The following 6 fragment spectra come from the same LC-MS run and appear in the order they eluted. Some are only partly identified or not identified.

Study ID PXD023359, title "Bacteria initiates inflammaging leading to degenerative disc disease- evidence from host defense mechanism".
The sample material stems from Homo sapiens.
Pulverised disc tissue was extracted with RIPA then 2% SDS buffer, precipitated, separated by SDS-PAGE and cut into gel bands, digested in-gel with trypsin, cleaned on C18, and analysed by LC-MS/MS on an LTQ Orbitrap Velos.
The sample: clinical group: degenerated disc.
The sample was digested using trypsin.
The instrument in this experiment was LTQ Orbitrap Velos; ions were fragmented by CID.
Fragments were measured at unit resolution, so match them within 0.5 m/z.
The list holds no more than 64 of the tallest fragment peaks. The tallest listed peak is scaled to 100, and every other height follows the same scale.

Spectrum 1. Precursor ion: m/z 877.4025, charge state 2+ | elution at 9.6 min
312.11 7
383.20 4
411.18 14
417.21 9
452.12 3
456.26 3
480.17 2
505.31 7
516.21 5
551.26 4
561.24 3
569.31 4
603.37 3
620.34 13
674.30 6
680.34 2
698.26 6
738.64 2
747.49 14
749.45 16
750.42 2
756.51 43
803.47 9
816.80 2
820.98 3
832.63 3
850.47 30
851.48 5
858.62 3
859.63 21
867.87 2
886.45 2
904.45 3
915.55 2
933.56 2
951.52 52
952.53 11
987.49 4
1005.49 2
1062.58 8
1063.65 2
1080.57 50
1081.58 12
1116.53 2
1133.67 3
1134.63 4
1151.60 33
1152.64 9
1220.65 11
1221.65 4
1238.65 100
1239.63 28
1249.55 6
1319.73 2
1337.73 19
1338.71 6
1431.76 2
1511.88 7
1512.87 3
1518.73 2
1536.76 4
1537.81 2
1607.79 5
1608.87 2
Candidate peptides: no reliable match
Precursor neutral mass: 1752.790 Da

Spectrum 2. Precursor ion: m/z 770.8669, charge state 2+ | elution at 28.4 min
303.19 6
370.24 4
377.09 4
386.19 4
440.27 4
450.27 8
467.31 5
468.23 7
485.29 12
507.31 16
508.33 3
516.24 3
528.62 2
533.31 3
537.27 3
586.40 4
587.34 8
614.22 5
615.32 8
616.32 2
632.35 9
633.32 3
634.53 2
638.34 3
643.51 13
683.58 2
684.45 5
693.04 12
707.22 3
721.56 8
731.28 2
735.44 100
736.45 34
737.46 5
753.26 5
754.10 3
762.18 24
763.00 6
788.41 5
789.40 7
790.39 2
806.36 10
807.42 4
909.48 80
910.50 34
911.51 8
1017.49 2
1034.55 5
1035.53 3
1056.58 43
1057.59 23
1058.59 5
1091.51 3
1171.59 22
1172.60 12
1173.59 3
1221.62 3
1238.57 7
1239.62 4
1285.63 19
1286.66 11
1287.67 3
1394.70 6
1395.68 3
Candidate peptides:
  VGVNDFC(+71.04)PMGFGVK: 75%
  another sequence or form: 25%
Precursor neutral mass: 1539.719 Da
Assigned peaks:
ion	m/z
y3	303.19
y4	450.27
y5	507.31
y6	638.34
y7	735.44
y8	909.48
y9	1056.58
y10	1171.59
y10²⁺	586.40
y11	1285.63
y11²⁺	643.51
y12²⁺	693.04
y13²⁺	721.56
b4	370.24
b5	485.29
b6	632.35
b7	806.36
b9	1034.55
b10	1091.51
b11	1238.57
b13	1394.70
b5-H2O	467.31
b5-NH3	468.23
b6-NH3	615.32
b7-H2O	788.41
b7-NH3	789.40
b9-NH3	1017.49
b11-NH3	1221.62
p-H2O²⁺	762.18
y5 13C	508.33
b6-NH3 13C	616.32
b6 13C	633.32
y7 13C	736.45
b7-NH3 13C	790.39
b7 13C	807.42
y8 13C	910.50
b9 13C	1035.53
y9 13C	1057.59
y10 13C	1172.60
b11 13C	1239.62
y11 13C	1286.66
b13 13C	1395.68

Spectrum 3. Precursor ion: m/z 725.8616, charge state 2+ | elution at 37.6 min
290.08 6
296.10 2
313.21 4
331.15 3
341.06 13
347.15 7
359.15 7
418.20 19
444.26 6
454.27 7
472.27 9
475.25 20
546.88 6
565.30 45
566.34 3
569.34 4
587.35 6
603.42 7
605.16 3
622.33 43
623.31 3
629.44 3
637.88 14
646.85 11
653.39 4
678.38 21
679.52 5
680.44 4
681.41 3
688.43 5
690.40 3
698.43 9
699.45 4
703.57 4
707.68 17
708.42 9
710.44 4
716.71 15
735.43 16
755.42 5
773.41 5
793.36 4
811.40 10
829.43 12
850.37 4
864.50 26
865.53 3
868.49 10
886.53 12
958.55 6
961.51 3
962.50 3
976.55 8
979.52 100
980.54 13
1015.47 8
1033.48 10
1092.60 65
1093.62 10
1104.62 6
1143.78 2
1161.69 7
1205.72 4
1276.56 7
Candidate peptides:
  ASSIIDELFQD(+57.02)R: 65%
  ASSIIDE(+57.02)LFQDR: 10%
  another sequence or form: 25%
Precursor neutral mass: 1449.709 Da
Assigned peaks, taking the likeliest candidate:
ion	m/z
y2	347.15
y3	475.25
y4	622.33
y5	735.43
y6	864.50
y7	979.52
y8	1092.60
y8²⁺	546.88
y9	1205.72
y9²⁺	603.42
y10²⁺	646.85
y11²⁺	690.40
b4	359.15
b5	472.27
b6	587.35
b8	829.43
b9	976.55
b10	1104.62
b11	1276.56
y7-H2O	961.51
y10-H2O²⁺	637.88
b5-H2O	454.27
b6-H2O	569.34
b7-H2O	698.43
b8-H2O	811.40
b9-H2O	958.55
a4	331.15
a5	444.26
a7	688.43
p-H2O²⁺	716.71
y4 13C	623.31
b7-H2O 13C	699.45
y6 13C	865.53
y7 13C	980.54
y8 13C	1093.62

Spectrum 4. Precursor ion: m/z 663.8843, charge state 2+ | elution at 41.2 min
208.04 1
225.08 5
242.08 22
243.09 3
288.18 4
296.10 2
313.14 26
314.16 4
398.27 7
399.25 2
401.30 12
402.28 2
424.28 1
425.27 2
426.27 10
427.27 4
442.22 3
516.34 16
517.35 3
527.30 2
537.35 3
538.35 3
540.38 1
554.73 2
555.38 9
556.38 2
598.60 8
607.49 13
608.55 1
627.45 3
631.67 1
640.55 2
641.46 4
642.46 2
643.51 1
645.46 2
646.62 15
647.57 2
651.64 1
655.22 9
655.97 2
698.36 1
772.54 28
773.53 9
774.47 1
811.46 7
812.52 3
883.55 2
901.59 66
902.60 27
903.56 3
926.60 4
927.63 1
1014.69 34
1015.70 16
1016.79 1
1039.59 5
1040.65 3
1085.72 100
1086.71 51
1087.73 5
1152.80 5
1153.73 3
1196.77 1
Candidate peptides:
  IQAIELE(+14.02)DLLR: 85%
  another sequence or form: 15%
Error: -1.1 ppm
Precursor neutral mass: 1325.754 Da
Order not shown by the fragments: L6-E7
Assigned peaks:
ion	m/z
y2	288.18
y3	401.30
y4	516.34
y6	772.54
y7	901.59
y8	1014.69
y9	1085.72
y10²⁺	607.49
b2	242.08
b3	313.14
b4	426.27
b5	555.38
b7	811.46
b8	926.60
b9	1039.59
b10	1152.80
y5-H2O	641.46
y7-H2O	883.55
b2-NH3	225.08
b5-H2O	537.35
a4	398.27
p-H2O²⁺	655.22
y3 13C	402.28
b4 13C	427.27
y4 13C	517.35
b5 13C	556.38
y6 13C	773.53
b7 13C	812.52
y7 13C	902.60
b8 13C	927.63
y8 13C	1015.70
b9 13C	1040.65
y9 13C	1086.71
b10 13C	1153.73

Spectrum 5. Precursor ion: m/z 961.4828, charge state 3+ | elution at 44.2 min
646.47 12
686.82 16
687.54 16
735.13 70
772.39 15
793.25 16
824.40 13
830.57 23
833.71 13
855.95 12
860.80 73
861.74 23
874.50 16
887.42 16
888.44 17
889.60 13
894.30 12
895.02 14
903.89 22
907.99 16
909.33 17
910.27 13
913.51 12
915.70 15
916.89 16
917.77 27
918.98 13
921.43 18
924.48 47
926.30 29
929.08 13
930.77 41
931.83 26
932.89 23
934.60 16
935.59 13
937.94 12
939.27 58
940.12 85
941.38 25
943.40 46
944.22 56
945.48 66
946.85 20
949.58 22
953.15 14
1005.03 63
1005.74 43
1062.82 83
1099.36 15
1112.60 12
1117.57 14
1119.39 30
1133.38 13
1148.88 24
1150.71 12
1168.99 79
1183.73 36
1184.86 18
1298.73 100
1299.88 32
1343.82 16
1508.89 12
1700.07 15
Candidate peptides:
  AFQTVVLDPEGDAQIDPN(+0.98)WVVLNQGR: 55%
  AFQTVVLDPEGDAQIDPNWVVLN(+0.98)QGR: 25%
  AFQTVVLDPEGDAQIDPNWVVLNQ(+0.98)GR: 5%
  another sequence or form: 15%
Precursor neutral mass: 2881.427 Da
Assigned peaks, taking the likeliest candidate:
ion	m/z
y10	1183.73
y11	1298.73
y18²⁺	1005.03
y19²⁺	1062.82
y20²⁺	1119.39
y21²⁺	1168.99
b6	646.47
b8	874.50
b13	1343.82
b15²⁺	793.25
b20²⁺	1099.36
b21²⁺	1148.88
y10 13C	1184.86
y11 13C	1299.88

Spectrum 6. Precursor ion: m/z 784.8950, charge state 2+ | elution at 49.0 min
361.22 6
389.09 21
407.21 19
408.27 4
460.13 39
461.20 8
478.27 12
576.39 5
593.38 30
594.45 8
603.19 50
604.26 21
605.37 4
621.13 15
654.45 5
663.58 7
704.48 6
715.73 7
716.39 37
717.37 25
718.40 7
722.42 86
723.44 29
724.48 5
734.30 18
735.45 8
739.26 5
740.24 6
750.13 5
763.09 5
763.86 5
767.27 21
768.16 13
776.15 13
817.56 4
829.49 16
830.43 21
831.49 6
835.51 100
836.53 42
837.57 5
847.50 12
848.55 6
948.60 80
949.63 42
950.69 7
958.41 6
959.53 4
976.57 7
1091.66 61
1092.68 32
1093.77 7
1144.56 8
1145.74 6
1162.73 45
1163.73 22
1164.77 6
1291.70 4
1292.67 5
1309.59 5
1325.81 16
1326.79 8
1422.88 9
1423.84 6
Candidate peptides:
  ENYAE(+14.02)LLEDAFLK: 90%
Error: -1.0 ppm
Precursor neutral mass: 1567.775 Da
Order not shown by the fragments: E1-N2, D9-F11
Assigned peaks:
ion	m/z
y5	593.38
y6	722.42
y7	835.51
y8	948.60
y9	1091.66
y10	1162.73
y11	1325.81
y11²⁺	663.58
b3	407.21
b5	621.13
b6	734.30
b7	847.50
b8	976.57
b11	1309.59
b12	1422.88
y5-NH3	576.39
y6-H2O	704.48
y7-H2O	817.56
y11-H2O²⁺	654.45
b3-H2O	389.09
b6-H2O	716.39
b7-H2O	829.49
b7-NH3	830.43
b8-H2O	958.41
b10-H2O	1144.56
b11-H2O	1291.70
b11-NH3	1292.67
b4 or y4	478.27
p-H2O²⁺	776.15
b3 13C	408.27
y5 13C	594.45
y6 13C	723.44
b6 13C	735.45
b7-NH3 13C	831.49
y7 13C	836.53
b7 13C	848.55
y8 13C	949.63
y9 13C	1092.68
y10 13C	1163.73
y11 13C	1326.79
b12 13C	1423.84